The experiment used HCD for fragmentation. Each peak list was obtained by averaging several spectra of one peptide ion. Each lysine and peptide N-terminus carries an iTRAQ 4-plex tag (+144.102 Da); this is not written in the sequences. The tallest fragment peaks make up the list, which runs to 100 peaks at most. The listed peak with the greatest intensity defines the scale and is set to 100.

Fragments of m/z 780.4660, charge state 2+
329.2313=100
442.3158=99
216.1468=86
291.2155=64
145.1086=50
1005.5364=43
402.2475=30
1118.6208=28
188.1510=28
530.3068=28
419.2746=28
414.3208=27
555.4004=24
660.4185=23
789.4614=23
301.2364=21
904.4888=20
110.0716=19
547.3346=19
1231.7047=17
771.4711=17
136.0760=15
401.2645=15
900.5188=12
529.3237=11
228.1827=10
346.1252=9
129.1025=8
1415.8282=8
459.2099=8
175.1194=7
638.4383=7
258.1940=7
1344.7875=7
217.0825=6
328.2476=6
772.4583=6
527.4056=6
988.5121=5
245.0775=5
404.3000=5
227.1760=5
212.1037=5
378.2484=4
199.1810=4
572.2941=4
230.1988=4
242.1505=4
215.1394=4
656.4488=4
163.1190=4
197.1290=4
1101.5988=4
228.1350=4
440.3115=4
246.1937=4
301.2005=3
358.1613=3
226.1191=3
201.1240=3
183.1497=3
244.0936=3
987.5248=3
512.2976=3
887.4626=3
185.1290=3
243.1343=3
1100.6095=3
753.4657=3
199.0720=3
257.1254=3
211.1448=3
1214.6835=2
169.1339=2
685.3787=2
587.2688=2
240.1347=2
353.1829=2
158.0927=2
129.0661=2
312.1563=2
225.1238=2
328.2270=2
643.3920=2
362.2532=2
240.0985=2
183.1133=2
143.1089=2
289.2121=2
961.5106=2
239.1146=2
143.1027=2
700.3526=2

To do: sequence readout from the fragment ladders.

Precursor m/z 780.4660 at 2+ works out to 1558.917 Da neutral mass.

The y ladder begins at 19.018 (water plus a proton) and is read from the C-terminus:
y1 291.2155: +272.1977 = K(+144.10)
y2 419.2746: +128.0591 = Q
y3 547.3346: +128.0600 = Q
y4 660.4185: +113.0839 = L/I
y5 789.4614: +129.0429 = E
y6 904.4888: +115.0274 = D
y7 1005.5364: +101.0476 = T
y8 1118.6208: +113.0844 = L/I
y9 1231.7047: +113.0839 = L/I
y10 1344.7875: +113.0828 = L/I
The last y ion falls 215.14 short of MH+, which corresponds to A with the terminal +144.10

The b series is read from the N-terminus and starts from a proton (1.007):
b1 216.1468: +215.1395 = A with the terminal +144.10
b2 329.2313: +113.0845 = L/I
b3 442.3158: +113.0845 = L/I
b4 555.4004: +113.0846 = L/I
b5 656.4488: +101.0484 = T
b6 771.4711: +115.0223 = D
b7 900.5188: +129.0477 = E

The match is the peptide AILLTDELQQK. Its calculated mass is 1558.917 Da. The steps do not tell L from I, so the letters chosen there are not shown by the ladders.

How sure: confident, 99%
Annotation: 291.22: y1+, 419.27: y2+, 547.33: y3+, 660.42: y4+, 789.46: y5+, 904.49: y6+, 1005.54: y7+, 1118.62: y8+, 1231.70: y9+, 1344.79: y10+, 216.15: b1+, 329.23: b2+, 442.32: b3+, 555.40: b4+, 656.45: b5+, 771.47: b6+, 900.52: b7+, 401.26: y2-H2O+, 402.25: y2-NH3+, 529.32: y3-H2O+, 530.31: y3-NH3+, 643.39: y4-NH3+, 887.46: y6-NH3+, 987.52: y7-H2O+, 988.51: y7-NH3+, 1100.61: y8-H2O+, 1101.60: y8-NH3+, 1214.68: y9-NH3+, 638.44: b5-H2O+, 753.47: b6-H2O+, 188.15: a1+, 301.24: a2+, 414.32: a3+, 527.41: a4+, 197.13: int(LT-H2O), 199.07: int(TD-H2O), 199.18: int(IL-CO), 215.14: int(LT), 217.08: int(TD), 225.12: int(EL-H2O), 227.18: int(IL), 242.15: int(LQ), 243.13: int(EL), 245.08: int(DE), 257.13: int(QQ), 328.23: int(LLT), 346.13: int(TDE), 358.16: int(DEL), 459.21: int(LTDE), 145.11: intact tag